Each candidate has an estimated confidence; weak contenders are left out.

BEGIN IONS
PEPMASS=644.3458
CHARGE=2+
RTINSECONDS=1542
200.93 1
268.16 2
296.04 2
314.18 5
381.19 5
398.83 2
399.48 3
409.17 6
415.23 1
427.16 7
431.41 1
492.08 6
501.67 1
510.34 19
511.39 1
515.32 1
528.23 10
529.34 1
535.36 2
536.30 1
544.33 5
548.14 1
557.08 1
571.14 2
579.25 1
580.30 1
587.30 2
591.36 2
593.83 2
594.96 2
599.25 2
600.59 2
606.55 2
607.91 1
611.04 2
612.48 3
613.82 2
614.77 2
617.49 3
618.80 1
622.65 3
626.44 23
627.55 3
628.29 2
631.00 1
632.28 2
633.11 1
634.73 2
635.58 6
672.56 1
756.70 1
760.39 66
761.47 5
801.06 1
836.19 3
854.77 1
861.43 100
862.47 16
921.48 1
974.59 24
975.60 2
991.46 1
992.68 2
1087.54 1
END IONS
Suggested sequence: EALITPDGGSLSK, probability 0.99
Modifications: none
Calculated monoisotopic mass: 1286.6718 Da
Precursor mass error: +4.1 ppm
Cleavages seen: 4 of 12
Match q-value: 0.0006
Source protein: histidine--tRNA ligase (Tb06.4M18.280, Q584V0)
Residues: 25-37
Taxon: Trypanosoma brucei
Measured neutral mass: 1286.677 Da
Peak labels:
b3	314.18
y8 2+	381.19
b4-H2O	409.17
b4	427.16
b5-H2O	510.34
b5-H2O 13C	511.39
b5	528.23
b5 13C	529.34
y11 2+	544.33
precursor-H2O 2+	635.58
y8	760.39
y8 13C	761.47
y9	861.43
y9 13C	862.47
y10	974.59
y10 13C	975.60

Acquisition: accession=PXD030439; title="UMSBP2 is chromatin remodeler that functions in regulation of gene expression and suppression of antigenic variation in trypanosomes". Species: Trypanosoma brucei. Sample details: material: cell lysate; treatment: affinity pull-down with TbUMSBP2 bait; extract: high-salt eluate, SDS-PAGE gel band, tryptic digest. Enzyme used for proteolysis: trypsin. How were the spectra acquired? On LTQ Orbitrap, using CID. Fragments were measured at unit resolution, so match them within 0.5 m/z.